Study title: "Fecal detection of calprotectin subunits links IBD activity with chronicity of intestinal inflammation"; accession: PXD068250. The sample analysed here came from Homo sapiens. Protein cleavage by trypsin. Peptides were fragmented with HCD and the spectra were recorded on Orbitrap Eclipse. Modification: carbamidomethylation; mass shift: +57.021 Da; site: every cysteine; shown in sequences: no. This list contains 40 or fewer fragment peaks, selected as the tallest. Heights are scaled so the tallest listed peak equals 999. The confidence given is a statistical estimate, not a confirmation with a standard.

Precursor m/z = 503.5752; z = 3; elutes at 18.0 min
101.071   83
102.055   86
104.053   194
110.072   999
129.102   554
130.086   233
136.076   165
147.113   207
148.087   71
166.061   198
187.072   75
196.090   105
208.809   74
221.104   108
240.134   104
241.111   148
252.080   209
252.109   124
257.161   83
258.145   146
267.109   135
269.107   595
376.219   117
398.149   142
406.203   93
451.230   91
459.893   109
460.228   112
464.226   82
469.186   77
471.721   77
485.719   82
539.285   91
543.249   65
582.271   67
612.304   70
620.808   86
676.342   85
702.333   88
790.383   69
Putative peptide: MHEALHNHYTQK (0.99)
PTMs: none | Chemical formula: C65H97N21O19S | Calculated mass: 1507.6990 Da | Precursor error: +3.1 ppm | Matched intensity: 79% | Bonds covered: 10 of 11 | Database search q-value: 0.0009 | Neutral mass: 1507.704 Da | Cleavage: one end was not made by the enzyme
Ions assigned:
101.071   83 = Imm-Q
102.055   86 = Imm-E
104.053   194 = Imm-M
110.072   999 = Imm-H
129.102   554 = y1-H2O
130.086   233 = y1-NH3
136.076   165 = Imm-Y
147.113   207 = y1
148.087   71 = ?
166.061   198 = ?
187.072   75 = ?
196.090   105 = ?
208.809   74 = ?
221.104   108 = ?
240.134   104 = ?
241.111   148 = a2
252.080   209 = ?
252.109   124 = internal HN
257.161   83 = y2-H2O
258.145   146 = y2-NH3
267.109   135 = internal HE
269.107   595 = b2
376.219   117 = y3
398.149   142 = b3
406.203   93 = ?
451.230   91 = internal HEAL
459.893   109 = y11+++
460.228   112 = y11+++ 13C
464.226   82 = y7++
469.186   77 = b4
471.721   77 = ?
485.719   82 = b8++
539.285   91 = y4
543.249   65 = ?
582.271   67 = b5
612.304   70 = ?
620.808   86 = y10++
676.342   85 = y5
702.333   88 = ?
790.383   69 = y6